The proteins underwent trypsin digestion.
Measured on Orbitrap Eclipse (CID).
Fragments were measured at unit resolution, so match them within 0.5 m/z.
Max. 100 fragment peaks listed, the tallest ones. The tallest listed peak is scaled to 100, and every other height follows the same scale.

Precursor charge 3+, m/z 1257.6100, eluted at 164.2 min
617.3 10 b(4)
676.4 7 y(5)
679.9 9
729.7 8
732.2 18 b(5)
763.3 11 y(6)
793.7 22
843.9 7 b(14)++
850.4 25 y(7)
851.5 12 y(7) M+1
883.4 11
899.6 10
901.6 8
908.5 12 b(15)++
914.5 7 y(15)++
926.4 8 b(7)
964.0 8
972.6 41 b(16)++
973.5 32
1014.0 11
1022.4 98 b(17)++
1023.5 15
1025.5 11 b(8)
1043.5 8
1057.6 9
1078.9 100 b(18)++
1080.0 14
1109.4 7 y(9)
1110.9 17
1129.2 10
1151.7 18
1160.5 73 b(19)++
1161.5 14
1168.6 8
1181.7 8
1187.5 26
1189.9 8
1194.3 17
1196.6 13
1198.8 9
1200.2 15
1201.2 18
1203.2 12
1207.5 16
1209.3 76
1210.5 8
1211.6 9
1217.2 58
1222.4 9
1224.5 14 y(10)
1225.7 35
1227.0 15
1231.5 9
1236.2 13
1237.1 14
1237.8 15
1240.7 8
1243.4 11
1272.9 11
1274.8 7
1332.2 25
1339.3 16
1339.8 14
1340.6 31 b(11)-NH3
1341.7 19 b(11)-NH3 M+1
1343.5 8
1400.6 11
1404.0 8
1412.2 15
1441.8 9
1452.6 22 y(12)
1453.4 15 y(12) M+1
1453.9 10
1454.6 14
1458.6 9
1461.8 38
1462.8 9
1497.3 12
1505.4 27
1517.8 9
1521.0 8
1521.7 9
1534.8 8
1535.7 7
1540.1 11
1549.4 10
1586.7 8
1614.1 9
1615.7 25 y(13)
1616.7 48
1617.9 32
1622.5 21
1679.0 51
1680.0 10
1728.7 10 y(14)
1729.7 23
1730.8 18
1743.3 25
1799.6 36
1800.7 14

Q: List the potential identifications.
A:
- [TMT6plex]-GTNDDGHVANFVETEQVIYLDDC[Carbamidomethyl]VSSFIQIR	confident